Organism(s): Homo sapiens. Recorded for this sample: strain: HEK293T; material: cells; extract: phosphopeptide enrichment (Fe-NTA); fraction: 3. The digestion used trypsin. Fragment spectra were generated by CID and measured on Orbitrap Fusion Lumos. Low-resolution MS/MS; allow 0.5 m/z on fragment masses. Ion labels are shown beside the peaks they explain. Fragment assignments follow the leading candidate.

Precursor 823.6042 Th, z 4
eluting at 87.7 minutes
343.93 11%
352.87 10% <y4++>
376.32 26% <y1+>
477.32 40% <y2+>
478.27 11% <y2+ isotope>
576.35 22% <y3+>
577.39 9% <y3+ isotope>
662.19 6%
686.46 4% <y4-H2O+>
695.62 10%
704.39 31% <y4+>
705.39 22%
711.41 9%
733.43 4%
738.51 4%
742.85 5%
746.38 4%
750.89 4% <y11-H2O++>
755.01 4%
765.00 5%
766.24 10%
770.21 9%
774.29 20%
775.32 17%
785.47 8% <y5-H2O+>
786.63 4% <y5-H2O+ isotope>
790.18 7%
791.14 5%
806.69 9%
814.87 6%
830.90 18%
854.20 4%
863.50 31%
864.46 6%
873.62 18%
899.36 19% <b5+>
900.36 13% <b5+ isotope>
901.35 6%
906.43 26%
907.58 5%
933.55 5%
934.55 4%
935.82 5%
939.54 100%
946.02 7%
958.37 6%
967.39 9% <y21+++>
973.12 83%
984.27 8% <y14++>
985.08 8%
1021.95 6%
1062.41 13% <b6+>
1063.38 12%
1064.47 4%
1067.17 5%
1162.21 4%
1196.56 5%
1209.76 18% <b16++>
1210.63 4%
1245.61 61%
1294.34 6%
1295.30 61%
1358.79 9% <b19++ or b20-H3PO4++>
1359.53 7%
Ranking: {"(tmt)-YYDDIYFDS(ph)DS(ph)EDEDRAVQVTK(tmt)": "secure"}
Modified residues: a TMT 6/10/11-plex tag on the N-terminus, phosphorylation on S9, phosphorylation on S11 and a TMT 6/10/11-plex tag on K22 | Molecular formula: C132[13C]8H207N29[15N]2O56P2 | Calculated monoisotopic mass: 3290.3987 Da | Precursor error: -3.3 ppm | From protein: E2F-associated phosphoprotein (EAPP, Q56P03) | Residues: 101-122